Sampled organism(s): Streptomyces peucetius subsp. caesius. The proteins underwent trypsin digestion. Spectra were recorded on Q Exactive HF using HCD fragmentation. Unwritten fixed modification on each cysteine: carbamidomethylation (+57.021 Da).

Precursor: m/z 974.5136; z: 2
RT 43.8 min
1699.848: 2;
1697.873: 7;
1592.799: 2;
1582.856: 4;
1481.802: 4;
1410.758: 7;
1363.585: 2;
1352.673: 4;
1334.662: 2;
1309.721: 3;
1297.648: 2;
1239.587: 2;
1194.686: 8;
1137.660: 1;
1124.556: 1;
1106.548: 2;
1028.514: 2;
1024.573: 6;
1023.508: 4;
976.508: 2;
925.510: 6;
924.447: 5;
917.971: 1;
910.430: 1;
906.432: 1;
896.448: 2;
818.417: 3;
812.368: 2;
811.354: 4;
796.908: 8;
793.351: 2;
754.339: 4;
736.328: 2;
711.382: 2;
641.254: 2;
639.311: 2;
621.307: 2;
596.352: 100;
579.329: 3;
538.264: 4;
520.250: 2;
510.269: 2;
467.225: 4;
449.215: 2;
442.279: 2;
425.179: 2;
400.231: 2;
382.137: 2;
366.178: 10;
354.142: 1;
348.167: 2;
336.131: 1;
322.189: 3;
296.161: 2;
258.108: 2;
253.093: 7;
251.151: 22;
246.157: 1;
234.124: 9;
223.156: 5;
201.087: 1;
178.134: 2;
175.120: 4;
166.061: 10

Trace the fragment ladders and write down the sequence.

Taking the precursor at m/z 974.5136 with its charge of 2+, we get a neutral mass of 1947.013 Da.

y ions read from the C-terminal end; the starting point is water plus a proton (19.018):
y1 175.120: +156.102 = R
y2 246.157: +71.037 = A
y4 442.279: +196.122 = perhaps P + V (order unknown)
y6 596.352: +154.073 = perhaps G + P (order unknown)
y7 711.382: +115.030 = D
y9 925.510: +214.128 = perhaps L/I + T (order unknown)
y10 1024.573: +99.063 = V
y11 1137.660: +113.087 = L/I
y12 1194.686: +57.026 = G
y13 1309.721: +115.035 = D
y14 1410.758: +101.037 = T
y15 1481.802: +71.044 = A
y16 1582.856: +101.054 = T
y17 1697.873: +115.017 = D
The last y ion falls 250.15 short of MH+, which corresponds to perhaps H + L/I (order unknown)

From the N-terminus, the b series, with one proton (1.007) as its origin:
b2 251.151: +250.144 = perhaps H + L/I (order unknown)
b3 366.178: +115.027 = D
b4 467.225: +101.047 = T
b5 538.264: +71.039 = A
b6 639.311: +101.047 = T
b7 754.339: +115.028 = D
b8 811.354: +57.015 = G
b9 924.447: +113.093 = L/I
b10 1023.508: +99.061 = V
b11 1124.556: +101.048 = T
b13 1352.673: +228.117 = perhaps D + L/I, or E + V (order unknown)

Given the precursor mass, the b ion at 1124.556 and the y ion at 711.382 break bonds that are 113.09 apart: L/I

These singly charged ions give only part of the sequence: <gap 250.144>DTATDGLVTLD<gap 154.073><gap 196.122>AR. L is written for L/I.

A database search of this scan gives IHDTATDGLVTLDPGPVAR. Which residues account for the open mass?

250.144 Da is IH, whose residues add up to 250.143.
154.073 Da is PG, whose residues add up to 154.074.
196.122 Da is PV, whose residues add up to 196.121.
Its calculated mass is 1947.006 Da, and the precursor gives 1947.013.

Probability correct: 99%
Explained peaks:
y1 175.120
y2 246.157
y4 442.279
y6 596.352
y7 711.382
y9 925.510
y10 1024.573
y11 1137.660
y12 1194.686
y13 1309.721
y14 1410.758
y15 1481.802
y16 1582.856
y17 1697.873
y18^2 917.971
b2 251.151
b3 366.178
b4 467.225
b5 538.264
b6 639.311
b7 754.339
b8 811.354
b9 924.447
b10 1023.508
b11 1124.556
b13 1352.673
y6-NH3 579.329
b3-H2O 348.167
b4-H2O 449.215
b5-H2O 520.250
b6-H2O 621.307
b7-H2O 736.328
b8-H2O 793.351
b9-H2O 906.432
b11-H2O 1106.548
b13-H2O 1334.662
a2 223.156
a5 510.269
a9 896.448
internal HD 253.093
internal HDT-H2O 336.131
internal HDT 354.142
internal HDTA 425.179
Further peaks fit a co-eluting peptide: ADAVPPTPTAPFATPDQPR (2+), giving b3 258.108, y3 400.231, y9 1028.514, y12 1297.648, y15 1592.799